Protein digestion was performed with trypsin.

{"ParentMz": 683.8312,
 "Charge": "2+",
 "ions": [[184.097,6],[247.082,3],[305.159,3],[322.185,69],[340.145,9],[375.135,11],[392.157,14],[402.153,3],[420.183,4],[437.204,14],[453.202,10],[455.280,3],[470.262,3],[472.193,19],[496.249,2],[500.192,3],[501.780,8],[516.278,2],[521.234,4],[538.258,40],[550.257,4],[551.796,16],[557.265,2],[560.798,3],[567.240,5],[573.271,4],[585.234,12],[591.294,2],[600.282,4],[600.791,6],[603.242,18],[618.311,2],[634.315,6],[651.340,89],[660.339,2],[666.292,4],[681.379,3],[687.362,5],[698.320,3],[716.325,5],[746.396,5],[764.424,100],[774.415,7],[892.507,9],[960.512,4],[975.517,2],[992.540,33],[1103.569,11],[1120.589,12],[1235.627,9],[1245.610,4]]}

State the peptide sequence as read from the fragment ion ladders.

Taking the precursor at m/z 683.8312 with its charge of 2+, we get a neutral mass of 1365.648 Da.

The y ladder begins at 19.018 (water plus a proton) and is read from the C-terminus:
y2 322.185: +303.167 = possibly F + R (order not shown)
y3 437.204: +115.019 = D
y4 538.258: +101.054 = T
y5 651.340: +113.082 = L/I
y6 764.424: +113.084 = L/I
y ion 992.540: +228.116 = possibly D + L/I, or E + V (order not shown)
y ion 1120.589: +128.049 = Q
y ion 1235.627: +115.038 = D
Going from the last y ion to the whole peptide (MH+): 131.03 = M

b ladder, read from the N-terminal end, beginning with a proton (1.007):
b ion 375.135: +374.128 = a stretch that the mass alone does not identify
b ion 603.242: +228.107 = possibly D + L/I, or E + V, or M + P (order not shown)
b ion 716.325: +113.083 = L/I

Putting the steps together: MDQ<228.107>LLTD<303.167>. This is not a full sequence. L stands for leucine or isoleucine, which have the same mass.

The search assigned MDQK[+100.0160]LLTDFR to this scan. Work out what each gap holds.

K[+100.0160] weighs 228.111, for the gap of 228.107.
FR weighs 303.170, for the gap of 303.167.
The whole peptide comes to 1365.660 Da, against 1365.648 measured.

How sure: 0.90
Fragment annotation:
322.185 y2+
437.204 y3+
538.258 y4+
651.340 y5+
764.424 y6+
992.540 y7+
1120.589 y8+
560.798 y8++
1235.627 y9+
618.311 y9++
375.135 b3+
603.242 b4+
716.325 b5+
305.159 y2-NH3+
420.183 y3-NH3+
521.234 y4-NH3+
634.315 y5-NH3+
975.517 y7-NH3+
1103.569 y8-NH3+
551.796 y8-H2O++
585.234 b4-H2O+
698.320 b5-H2O+
455.280 int. K[+100.0160]LL
470.262 int. QK[+100.0160]L
472.193 int. DQK[+100.0160]